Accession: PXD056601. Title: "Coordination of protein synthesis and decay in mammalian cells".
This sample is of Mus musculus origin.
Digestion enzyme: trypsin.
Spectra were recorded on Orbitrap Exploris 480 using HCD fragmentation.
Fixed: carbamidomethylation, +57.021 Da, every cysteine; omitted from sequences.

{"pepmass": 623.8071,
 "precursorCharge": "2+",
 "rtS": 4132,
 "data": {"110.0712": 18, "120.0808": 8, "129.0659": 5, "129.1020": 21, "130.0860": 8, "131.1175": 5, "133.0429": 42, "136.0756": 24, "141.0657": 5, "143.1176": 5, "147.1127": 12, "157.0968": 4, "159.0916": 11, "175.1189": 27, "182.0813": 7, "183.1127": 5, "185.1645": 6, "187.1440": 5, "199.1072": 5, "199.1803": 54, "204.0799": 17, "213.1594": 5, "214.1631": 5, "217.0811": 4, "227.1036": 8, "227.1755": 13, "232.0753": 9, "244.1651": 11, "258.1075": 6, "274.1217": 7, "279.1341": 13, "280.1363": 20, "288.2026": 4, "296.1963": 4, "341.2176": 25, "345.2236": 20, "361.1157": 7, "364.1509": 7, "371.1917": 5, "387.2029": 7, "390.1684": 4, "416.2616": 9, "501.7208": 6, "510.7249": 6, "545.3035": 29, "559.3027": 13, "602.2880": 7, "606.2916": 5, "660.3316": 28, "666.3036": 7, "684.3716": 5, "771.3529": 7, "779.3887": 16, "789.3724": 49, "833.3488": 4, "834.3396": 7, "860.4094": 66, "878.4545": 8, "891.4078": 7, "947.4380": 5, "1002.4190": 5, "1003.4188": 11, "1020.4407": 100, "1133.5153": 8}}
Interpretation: LLCAEDEQIR
Match probability: 0.99
Calculated monoisotopic mass: 1245.6023 Da
Intensity explained: 57%
From protein: Growth factor receptor-bound protein 10 (Grb10, Q60760)
Location: 406-415
Protein's organism: Mus musculus
Neutral mass: 1245.600 Da
Residues the ladder does not order: none
Peak annotations:
imm. C(cam): 133.0429
y1+: 175.1189
a2+: 199.1803
internal CA-CO: 204.0799
b2+: 227.1755
internal CA: 232.0753
internal EQ: 258.1075
internal LC: 274.1217
y2+: 288.2026
internal CAE: 361.1157
internal EQI: 371.1917
b3+: 387.2029
y3+: 416.2616
y8-H2O++: 501.7208
y8++: 510.7249
y4+: 545.3035
y5+: 660.3316
y6+: 789.3724
y7+: 860.4094
y8-NH3+: 1003.4188
y8+: 1020.4407
y9+: 1133.5153